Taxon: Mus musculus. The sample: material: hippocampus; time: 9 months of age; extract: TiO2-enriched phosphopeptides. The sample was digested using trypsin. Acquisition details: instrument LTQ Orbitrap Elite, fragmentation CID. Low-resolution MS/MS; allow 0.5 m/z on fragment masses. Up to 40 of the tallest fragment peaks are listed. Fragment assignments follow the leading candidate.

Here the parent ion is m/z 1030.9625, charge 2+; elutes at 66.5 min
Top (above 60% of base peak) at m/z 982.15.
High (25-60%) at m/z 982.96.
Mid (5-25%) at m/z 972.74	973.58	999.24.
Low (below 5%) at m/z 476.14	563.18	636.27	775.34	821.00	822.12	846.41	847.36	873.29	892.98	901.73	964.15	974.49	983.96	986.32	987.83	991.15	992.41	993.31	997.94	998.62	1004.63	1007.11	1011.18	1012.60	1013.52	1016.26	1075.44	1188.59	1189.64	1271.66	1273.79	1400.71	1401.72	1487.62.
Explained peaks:
  476.14 b4-98
  563.18 b5-98
  846.41 y7
  982.15 prec-98^2
  986.32 b8
  1075.44 y9
  1400.71 y12
  1401.72 y12+i
Call: RSYS(ph)SPDITQALQEEEK (confidence 0.35); alternatively RS(ph)YSSPDITQALQEEEK (confidence 0.30); alternatively RSYSS(ph)PDITQALQEEEK (confidence 0.30)
The fragments leave the site open.
Protein: Ubiquitin carboxyl-terminal hydrolase 8 (Usp8, Q80U87)